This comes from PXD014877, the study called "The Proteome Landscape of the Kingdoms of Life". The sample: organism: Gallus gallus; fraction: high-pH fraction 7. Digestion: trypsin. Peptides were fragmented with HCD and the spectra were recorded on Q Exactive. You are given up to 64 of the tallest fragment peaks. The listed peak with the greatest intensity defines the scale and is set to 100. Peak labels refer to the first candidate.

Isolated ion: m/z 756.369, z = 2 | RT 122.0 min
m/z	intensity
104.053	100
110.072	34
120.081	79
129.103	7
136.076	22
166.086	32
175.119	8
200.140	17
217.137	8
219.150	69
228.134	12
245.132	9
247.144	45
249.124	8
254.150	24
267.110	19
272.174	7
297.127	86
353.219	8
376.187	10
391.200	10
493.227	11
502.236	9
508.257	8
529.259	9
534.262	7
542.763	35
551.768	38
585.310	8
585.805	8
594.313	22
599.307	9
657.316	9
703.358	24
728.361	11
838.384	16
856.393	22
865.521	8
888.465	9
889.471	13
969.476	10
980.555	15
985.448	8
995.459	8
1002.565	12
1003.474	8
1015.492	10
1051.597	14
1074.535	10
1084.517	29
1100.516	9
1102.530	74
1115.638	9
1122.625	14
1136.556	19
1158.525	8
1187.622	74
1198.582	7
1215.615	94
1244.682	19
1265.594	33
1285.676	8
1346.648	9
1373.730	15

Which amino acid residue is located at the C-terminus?
Residue: phenylalanine (F).

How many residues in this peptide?
A total of 13 residues.

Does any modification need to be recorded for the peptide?
No modifications to list.

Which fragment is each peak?
166.09 -> y1, 297.13 -> y2, 1136.56 -> y10, 1265.59 -> y11, 247.14 -> b2, 376.19 -> b3, 703.36 -> b6, 1015.49 -> b9, 508.26 -> b9 2+, 1102.53 -> b10, 551.77 -> b10 2+, 1215.62 -> b11, 1346.65 -> b12, 1084.52 -> b10-H2O, 542.76 -> b10-H2O 2+, 1198.58 -> b11-NH3, 599.31 -> b11-H2O 2+, 219.15 -> a2, 1074.54 -> a10, 1187.62 -> a11, 217.14 -> int. IM-CO, 245.13 -> int. IM, 104.05 -> immonium M, 120.08 -> immonium F

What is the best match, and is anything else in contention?
VFEGNRPTNSIMF
P(correct): 99%

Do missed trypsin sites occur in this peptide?
No missed cleavages.

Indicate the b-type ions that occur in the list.
b2, b3, b6, b9, b10, b11 and b12.

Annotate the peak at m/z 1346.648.
Identity of m/z 1346.648: b12 - the first 12 residues (VFEGNRPTNSIM), charge 1+.